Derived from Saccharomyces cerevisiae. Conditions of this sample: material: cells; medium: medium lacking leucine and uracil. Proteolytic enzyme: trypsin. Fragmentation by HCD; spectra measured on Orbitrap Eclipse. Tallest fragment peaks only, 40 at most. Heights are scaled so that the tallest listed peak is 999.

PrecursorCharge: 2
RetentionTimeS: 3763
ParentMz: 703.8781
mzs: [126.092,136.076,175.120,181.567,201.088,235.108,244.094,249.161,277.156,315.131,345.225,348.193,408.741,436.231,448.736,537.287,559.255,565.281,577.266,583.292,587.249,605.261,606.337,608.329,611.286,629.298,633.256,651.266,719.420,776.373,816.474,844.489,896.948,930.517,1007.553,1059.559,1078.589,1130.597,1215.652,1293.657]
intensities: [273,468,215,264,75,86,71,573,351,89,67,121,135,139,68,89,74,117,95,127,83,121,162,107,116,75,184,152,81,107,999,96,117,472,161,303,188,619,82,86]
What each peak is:
ion	m/z
y1	175.120
y3	436.231
y4	606.337
y5	719.420
y6	816.474
y6++	408.741
y7	930.517
y8	1059.559
y9	1130.597
y10	1293.657
b2	277.156
b3	348.193
a2	249.161
int AE	201.088
int YA	235.108
int EN	244.094
int AEN	315.131
imm. K(ac)-NH3	126.092
imm. Y	136.076
ID: LYAENPLK[+42.0106]NFR
Probability: 0.99
Mods: acetylation on K8 | Formula: C65H99N17O18 | Calculated monoisotopic mass: 1405.7354 Da | Matched intensity: 68% | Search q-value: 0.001 | From protein: Urea amidolyase (DUR1,2, P32528) | Location: 970-980 | Observed mass: 1405.742 Da | Order taken from the database: N9-F10